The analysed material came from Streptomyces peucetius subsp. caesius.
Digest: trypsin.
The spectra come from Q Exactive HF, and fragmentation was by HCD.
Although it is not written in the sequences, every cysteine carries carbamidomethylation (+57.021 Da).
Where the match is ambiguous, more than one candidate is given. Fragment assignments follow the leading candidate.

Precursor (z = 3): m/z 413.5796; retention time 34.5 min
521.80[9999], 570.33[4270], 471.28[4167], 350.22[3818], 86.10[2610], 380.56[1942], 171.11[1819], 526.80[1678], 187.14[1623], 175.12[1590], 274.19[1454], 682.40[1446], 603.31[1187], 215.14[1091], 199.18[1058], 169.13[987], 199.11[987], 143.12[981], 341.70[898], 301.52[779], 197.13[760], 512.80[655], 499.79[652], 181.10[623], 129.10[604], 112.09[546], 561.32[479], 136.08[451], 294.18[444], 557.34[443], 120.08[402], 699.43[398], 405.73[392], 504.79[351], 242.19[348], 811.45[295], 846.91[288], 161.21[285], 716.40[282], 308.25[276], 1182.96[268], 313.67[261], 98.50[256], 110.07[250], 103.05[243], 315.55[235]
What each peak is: y1 +R 175.12, y6 699.43, y6 2+ 350.22, y8 2+ +LE 471.28, y9 2+ +T 521.80, y10 2+ +P 570.33, y10 3+ 380.56, b2 +VP 197.13, y6-NH3 682.40, y6-NH3 2+ 341.70, y7-NH3 811.45, y7-H2O 2+ 405.73, y9-H2O 2+ 512.80, y10-H2O 2+ 561.32, a2 169.13, int. PT-CO 171.11, int. PT-H2O 181.10, int. TL-CO 187.14, int. PT 199.11, int. TL 215.14, immonium L/I 86.10, immonium R-NH3 112.09
Shortlist:
1. VPTLEPLRGTR (prob. 0.99)
Mods: none | Molecular formula: C54H95N17O16 | Theoretical neutral mass: 1237.7143 Da | Precursor error: +2.2 ppm | Intensity explained: 75% | From protein: Depupylase/deamidase Dop (dop, A0ABY6IHC8) | Protein's organism: Streptomyces peucetius | Observed mass: 1237.717 Da | Order not shown by the fragments: L4-E5, P6-T10